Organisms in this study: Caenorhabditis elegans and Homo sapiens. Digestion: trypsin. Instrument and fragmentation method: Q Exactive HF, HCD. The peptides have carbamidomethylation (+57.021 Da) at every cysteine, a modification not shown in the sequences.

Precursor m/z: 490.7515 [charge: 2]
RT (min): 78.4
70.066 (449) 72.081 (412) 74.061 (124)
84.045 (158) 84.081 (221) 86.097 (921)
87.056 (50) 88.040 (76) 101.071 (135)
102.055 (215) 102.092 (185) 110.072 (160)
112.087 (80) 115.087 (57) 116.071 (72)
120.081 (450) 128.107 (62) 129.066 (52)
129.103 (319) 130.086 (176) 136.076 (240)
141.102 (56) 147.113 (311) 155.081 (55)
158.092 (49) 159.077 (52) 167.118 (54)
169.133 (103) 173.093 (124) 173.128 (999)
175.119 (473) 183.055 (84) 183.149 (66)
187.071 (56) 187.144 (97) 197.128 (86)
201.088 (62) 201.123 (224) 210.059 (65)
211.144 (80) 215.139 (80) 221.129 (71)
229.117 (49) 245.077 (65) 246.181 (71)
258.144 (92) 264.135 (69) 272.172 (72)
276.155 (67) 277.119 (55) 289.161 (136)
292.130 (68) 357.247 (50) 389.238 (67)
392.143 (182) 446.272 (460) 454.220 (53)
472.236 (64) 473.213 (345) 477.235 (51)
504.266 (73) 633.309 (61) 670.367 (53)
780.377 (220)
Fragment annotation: [(173.128, "a2"), (86.097, "L/I immonium"), (120.081, "F immonium"), (72.081, "V immonium"), (129.103, "y1-H2O"), (147.113, "y1"), (201.123, "b2"), (84.081, "K-NH3 immonium"), (780.377, "y6"), (102.055, "E immonium"), (392.143, "int(FED)"), (130.086, "y1-NH3"), (84.045, "E-H2O immonium"), (74.061, "a1"), (258.144, "y2-H2O"), (88.040, "D immonium"), (504.266, "y4"), (276.155, "y2"), (389.238, "y3"), (245.077, "int(ED)"), (633.309, "y5"), (277.119, "int(FE)"), (477.235, "b4"), (229.117, "int(DL)")]
Best candidate: TVFEDLEK [confident, 99%]
Monoisotopic mass: 979.4862 Da | Mass error: +2.3 ppm | Taxon: Caenorhabditis elegans | Order not fixed by the main ion series: T1-V2